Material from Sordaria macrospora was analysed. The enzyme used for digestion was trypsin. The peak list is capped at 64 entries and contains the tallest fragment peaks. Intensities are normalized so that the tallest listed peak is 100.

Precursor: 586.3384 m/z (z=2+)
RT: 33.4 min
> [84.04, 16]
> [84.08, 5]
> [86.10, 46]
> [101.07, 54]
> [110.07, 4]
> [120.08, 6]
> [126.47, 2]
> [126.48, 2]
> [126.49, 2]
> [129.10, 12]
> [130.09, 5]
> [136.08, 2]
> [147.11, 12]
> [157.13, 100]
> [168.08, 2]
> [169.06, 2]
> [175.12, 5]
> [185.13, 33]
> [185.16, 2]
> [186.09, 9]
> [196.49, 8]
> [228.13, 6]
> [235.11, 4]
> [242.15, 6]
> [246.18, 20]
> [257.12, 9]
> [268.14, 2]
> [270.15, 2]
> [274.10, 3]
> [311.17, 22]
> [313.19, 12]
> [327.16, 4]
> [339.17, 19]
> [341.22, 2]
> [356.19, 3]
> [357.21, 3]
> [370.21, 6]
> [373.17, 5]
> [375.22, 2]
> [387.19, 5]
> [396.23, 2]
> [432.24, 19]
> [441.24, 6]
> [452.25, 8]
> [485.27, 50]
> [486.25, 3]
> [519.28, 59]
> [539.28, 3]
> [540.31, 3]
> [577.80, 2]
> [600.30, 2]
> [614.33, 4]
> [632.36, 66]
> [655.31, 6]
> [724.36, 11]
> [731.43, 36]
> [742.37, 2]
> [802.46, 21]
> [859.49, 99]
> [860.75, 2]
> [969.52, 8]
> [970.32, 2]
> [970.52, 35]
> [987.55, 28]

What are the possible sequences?
AIQGAVLSGEVK
Posterior probability: 0.99
Not ruled out: none in contention

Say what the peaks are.
157.13 (a2) | 859.49 (y9) | 632.36 (y6) | 519.28 (y5) | 101.07 (imm. Q) | 485.27 (y10-H2O++) | 86.10 (imm. L/I) | 731.43 (y7) | 970.52 (y10-NH3) | 185.13 (b2) | 987.55 (y10) | 802.46 (y8) | 246.18 (y2) | 432.24 (y4) | 84.04 (imm. E-H2O) | 147.11 (y1) | 129.10 (y1-H2O) | 313.19 (b3) | 257.12 (int. QGA) | 186.09 (int. QG) | 228.13 (int. GAV) | 370.21 (b4) | 441.24 (b5) | 242.15 (int. IQ) | 373.17 (int. SGEV) | 84.08 (imm. K-NH3) | 130.09 (y1-NH3) | 387.19 (int. LSGE) | 274.10 (int. SGE) | 540.31 (b6) | 356.19 (int. QGAV) | 357.21 (y3-H2O) | 375.22 (y3) | 341.22 (int. GAVL)

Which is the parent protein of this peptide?
Iron-sulfur cluster biogenesis chaperone, mitochondrial (SMACR_03781, A0A8S8ZHR6), residues 414 to 425.

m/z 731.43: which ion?
The peak at m/z 731.43 is y7: the last 7 residues (VLSGEVK), charge 1+.

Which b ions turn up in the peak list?
b2, b3, b4, b5 and b6.